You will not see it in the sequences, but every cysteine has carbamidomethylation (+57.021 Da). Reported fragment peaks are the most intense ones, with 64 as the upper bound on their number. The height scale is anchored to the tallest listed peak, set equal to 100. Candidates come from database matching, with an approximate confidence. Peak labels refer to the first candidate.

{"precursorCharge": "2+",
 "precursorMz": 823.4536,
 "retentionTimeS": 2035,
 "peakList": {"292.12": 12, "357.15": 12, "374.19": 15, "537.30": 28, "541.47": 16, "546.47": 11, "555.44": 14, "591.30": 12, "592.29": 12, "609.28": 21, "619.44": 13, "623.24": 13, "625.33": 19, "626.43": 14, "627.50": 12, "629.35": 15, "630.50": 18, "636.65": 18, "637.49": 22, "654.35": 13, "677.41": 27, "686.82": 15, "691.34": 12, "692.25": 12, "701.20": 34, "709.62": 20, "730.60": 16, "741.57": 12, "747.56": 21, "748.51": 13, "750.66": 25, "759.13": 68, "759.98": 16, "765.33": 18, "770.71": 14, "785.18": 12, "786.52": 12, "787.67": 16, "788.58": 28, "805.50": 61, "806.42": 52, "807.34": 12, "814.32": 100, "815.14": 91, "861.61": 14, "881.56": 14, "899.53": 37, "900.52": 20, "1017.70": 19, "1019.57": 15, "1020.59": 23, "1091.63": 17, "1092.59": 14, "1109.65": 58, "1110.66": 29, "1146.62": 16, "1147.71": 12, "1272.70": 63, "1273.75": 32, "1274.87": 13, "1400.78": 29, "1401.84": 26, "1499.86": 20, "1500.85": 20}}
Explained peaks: [(374.19, "y3"), (537.30, "y4"), (747.56, "y6"), (861.61, "y7"), (1017.70, "y8"), (1146.62, "y9"), (630.50, "y10 2+"), (730.60, "y12 2+"), (759.13, "y13 2+"), (629.35, "b6"), (899.53, "b8"), (1109.65, "b10"), (1272.70, "b11"), (1400.78, "b12"), (701.20, "b12 2+"), (1499.86, "b13"), (881.56, "b8-H2O"), (1091.63, "b10-H2O"), (814.32, "precursor-H2O 2+"), (748.51, "y6 iso1"), (900.52, "b8 iso1"), (1110.66, "b10 iso1"), (1147.71, "y9 iso1"), (1273.75, "b11 iso1"), (1401.84, "b12 iso1"), (1500.85, "b13 iso1")]
Peptide call: EGSIIERNPLYQVK, good
Modifications: none
Chemical formula: C73H120N20O23
Monoisotopic mass: 1644.8835 Da
Mass error: +5.5 ppm
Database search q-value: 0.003
Observed mass: 1644.893 Da

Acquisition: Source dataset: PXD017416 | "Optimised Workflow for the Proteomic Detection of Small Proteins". Sample species: Bacillus subtilis subsp. subtilis str. 168. The protein sample was treated with trypsin for digestion. The experiment used CID for fragmentation. Fragment m/z values are accurate only to about 0.5.